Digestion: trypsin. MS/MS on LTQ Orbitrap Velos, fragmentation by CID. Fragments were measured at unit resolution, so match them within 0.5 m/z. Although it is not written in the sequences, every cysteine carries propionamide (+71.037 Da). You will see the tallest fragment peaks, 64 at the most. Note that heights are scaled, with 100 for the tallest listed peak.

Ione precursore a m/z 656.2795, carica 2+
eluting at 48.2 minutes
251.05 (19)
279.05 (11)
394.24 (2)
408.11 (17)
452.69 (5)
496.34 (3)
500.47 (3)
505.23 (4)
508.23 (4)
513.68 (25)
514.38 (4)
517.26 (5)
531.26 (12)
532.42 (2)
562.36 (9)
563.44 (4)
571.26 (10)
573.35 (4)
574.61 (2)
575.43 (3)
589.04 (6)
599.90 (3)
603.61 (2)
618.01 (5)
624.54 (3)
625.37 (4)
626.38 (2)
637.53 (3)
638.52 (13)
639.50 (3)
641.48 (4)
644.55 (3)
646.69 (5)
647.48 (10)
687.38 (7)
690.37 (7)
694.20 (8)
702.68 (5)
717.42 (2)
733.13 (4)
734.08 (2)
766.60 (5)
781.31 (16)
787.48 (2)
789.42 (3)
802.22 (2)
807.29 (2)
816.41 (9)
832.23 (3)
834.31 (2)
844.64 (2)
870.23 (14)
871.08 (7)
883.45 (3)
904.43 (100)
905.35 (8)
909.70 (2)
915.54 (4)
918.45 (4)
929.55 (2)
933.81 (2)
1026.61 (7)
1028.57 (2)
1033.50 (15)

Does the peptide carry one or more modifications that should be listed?
None.

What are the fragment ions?
* 394.24 = y3
* 531.26 = y4
* 694.20 = y5
* 807.29 = y6
* 904.43 = y7
* 452.69 = y7(2+)
* 1033.50 = y8
* 279.05 = b2
* 408.11 = b3
* 505.23 = b4
* 781.31 = b6
* 918.45 = b7
* 789.42 = y6-H2O
* 251.05 = a2
* 647.48 = precursor-H2O(2+)
* 532.42 = y4+i
* 905.35 = y7+i

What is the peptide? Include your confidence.
DYEPLYHPDY, 99%